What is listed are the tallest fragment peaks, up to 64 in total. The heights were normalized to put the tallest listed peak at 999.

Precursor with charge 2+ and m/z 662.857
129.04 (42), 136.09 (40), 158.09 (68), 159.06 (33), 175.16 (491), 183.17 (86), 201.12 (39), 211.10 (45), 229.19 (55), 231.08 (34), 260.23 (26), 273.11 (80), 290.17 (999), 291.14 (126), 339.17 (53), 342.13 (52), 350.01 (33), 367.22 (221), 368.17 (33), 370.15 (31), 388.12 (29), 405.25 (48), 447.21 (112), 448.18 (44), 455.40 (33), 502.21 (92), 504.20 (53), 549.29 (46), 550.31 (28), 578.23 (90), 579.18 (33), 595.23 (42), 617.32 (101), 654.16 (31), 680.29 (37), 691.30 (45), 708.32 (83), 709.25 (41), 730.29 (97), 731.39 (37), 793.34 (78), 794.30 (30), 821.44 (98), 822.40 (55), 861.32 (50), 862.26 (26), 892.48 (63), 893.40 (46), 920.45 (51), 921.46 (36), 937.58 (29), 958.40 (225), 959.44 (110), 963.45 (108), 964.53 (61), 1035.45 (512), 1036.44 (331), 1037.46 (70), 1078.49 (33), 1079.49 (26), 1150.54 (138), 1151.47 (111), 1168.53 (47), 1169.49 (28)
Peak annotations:
290.17 → y_2
1035.45 → b_9
175.16 → y_1
1036.44 → b_9 iso1
958.40 → y_8
367.22 → b_3
1150.54 → b_10
447.21 → b_4-NH3
1151.47 → b_10 iso1
959.44 → y_8 iso1
617.32 → y_5
821.44 → b_7
730.29 → y_6
578.23 → b_5-NH3
183.17 → a_2
708.32 → b_6
273.11 → y_2-NH3
158.09 → y_1-NH3
892.48 → a_8
822.40 → b_7 iso1
504.20 → y_4
339.17 → a_3
920.45 → b_8
861.32 → y_7
405.25 → y_3
691.30 → b_6-NH3
211.10 → b_2
448.18 → b_4-NH3 iso1
595.23 → b_5
709.25 → b_6 iso1
731.39 → y_6 iso1
921.46 → b_8 iso1
579.18 → b_5-NH3 iso1
368.17 → b_3 iso1
350.01 → b_3-NH3
388.12 → y_3-NH3
862.26 → y_7 iso1
Peptide call: [Ammonia-loss]-QVRPMLLVDDR
Reliability: confident, 99%
Mods: ammonia loss on the N-terminus; Intensity explained: 79%; Bonds covered: 9 of 10; Protein match: Haloacid dehalogenase-like hydrolase domain-containing protein 2 (Hdhd2, Q3UGR5); Protein positions: 87-97; Residues whose order the peaks leave open: Q1-V2

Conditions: Sample organism: Mus musculus. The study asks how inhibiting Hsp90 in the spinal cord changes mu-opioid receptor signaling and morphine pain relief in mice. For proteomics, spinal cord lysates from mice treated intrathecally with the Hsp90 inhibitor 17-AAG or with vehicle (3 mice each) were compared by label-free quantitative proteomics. Experimental condition: material: spinal cord lysate; extract: SDS-PAGE gel slice, in-gel trypsin digest. For these measurements the instrument was Orbitrap Fusion Lumos. The fragment scans are low resolution (about ±0.5 m/z).